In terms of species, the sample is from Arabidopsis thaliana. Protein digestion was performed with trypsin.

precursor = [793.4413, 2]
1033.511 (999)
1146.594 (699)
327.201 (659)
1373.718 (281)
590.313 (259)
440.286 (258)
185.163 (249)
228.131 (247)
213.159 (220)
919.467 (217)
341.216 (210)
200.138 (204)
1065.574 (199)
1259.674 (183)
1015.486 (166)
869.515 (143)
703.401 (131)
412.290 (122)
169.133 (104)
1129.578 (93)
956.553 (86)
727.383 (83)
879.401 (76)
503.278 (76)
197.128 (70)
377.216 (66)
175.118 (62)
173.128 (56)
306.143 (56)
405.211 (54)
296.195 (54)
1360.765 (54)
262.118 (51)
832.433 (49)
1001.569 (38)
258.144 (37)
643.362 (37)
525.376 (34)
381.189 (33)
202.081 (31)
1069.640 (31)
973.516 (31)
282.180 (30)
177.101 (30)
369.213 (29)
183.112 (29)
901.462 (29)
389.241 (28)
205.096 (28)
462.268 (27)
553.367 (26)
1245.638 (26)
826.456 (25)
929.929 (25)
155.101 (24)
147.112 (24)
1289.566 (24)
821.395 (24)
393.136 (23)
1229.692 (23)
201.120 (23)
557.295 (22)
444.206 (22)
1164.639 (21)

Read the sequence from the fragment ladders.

A precursor at m/z 793.4413 with charge 2+ means a neutral mass of 1584.868 Da.

In the y series, reading runs from the C-terminus and begins at water plus a proton (19.018):
y1 147.112: +128.094 = K
y3 389.241: +242.129 = a gap (could be E + L/I, or K + N, in either order)
y4 503.278: +114.037 = N
y5 590.313: +87.035 = S
y6 703.401: +113.088 = L/I
y7 832.433: +129.032 = E
y8 919.467: +87.034 = S
y9 1033.511: +114.044 = N
y10 1146.594: +113.083 = L/I
y11 1259.674: +113.080 = L/I
y12 1373.718: +114.044 = N
From the final y ion to the full peptide (MH+): 212.16 = a gap (could be L/I + V, in either order)

b ladder, starting at 1.007 for a proton, read from the N-terminus:
b2 213.159: +212.152 = a gap (could be L/I + V, in either order)
b3 327.201: +114.042 = N
b4 440.286: +113.085 = L/I
b5 553.367: +113.081 = L/I

From these steps alone: [212.152]NLLNSELSN[242.129]K. Read L as L or I.

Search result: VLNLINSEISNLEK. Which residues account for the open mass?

212.152 = VL (calculated 212.152)
242.129 = LE (calculated 242.127)
Peptide mass: 1584.872 Da (calculated).

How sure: 0.99
Peak assignments: 147.11: y1; 185.16: a2; 200.14: internal-LN-CO; 202.08: internal-NS; 213.16: b2; 228.13: internal-LN; 258.14: y2-H2O; 327.20: b3; 341.22: internal-LNL; 389.24: y3; 412.29: a4; 440.29: b4; 444.21: internal-INSE; 503.28: y4; 525.38: a5; 553.37: b5; 590.31: y5; 703.40: y6; 832.43: y7; 901.46: y8-H2O; 919.47: y8; 1033.51: y9; 1129.58: y10-NH3; 1146.59: y10; 1259.67: y11; 1373.72: y12